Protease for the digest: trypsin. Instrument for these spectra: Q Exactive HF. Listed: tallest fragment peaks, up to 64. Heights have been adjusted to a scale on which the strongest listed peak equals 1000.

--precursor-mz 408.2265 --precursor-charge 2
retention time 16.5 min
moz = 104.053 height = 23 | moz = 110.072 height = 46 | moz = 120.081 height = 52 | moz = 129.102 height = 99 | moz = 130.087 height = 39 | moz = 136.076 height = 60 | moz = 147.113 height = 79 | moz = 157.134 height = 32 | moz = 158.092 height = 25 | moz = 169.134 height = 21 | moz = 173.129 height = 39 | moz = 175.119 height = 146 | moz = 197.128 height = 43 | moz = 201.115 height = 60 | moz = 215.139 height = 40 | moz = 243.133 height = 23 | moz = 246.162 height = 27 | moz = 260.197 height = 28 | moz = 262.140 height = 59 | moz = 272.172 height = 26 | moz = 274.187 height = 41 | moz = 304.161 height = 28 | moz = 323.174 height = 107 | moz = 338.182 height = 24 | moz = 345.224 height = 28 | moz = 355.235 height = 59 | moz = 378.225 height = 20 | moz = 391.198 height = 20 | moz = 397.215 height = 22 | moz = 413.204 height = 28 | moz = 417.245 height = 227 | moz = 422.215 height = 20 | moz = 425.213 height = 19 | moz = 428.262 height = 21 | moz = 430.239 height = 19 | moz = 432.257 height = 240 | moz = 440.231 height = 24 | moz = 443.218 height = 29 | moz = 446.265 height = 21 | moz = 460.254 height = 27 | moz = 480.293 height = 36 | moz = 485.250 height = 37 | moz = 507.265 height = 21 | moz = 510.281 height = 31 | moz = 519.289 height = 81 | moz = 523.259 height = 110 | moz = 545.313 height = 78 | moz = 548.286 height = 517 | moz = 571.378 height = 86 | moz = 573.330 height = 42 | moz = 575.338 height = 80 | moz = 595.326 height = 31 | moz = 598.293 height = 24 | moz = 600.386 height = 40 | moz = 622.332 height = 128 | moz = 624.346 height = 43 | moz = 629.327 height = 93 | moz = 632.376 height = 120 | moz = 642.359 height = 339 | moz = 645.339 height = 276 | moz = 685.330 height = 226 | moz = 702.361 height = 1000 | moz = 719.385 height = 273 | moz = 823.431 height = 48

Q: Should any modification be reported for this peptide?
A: No.

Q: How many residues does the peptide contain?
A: 7 residues in total.

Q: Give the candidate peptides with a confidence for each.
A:
#1 IGPMLER	99%

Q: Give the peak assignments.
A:
ion	m/z
y6+	702.361
y4+	548.286
y5+	645.339
y3+	417.245
y6-NH3+	685.330
y1+	175.119
y5++	323.174
int. LE-CO	215.139
y2+	304.161
y1-NH3+	158.092
int. LE	243.133
immonium M	104.053

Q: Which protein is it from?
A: 5'-nucleotidase (PPAR00522_LOCUS22705, A0A7S0YRY2, Polytomella parva), residues 603 to 609.

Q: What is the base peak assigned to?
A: That peak, m/z 702.361, is y6+: the last 6 residues (GPMLER), charge 1+.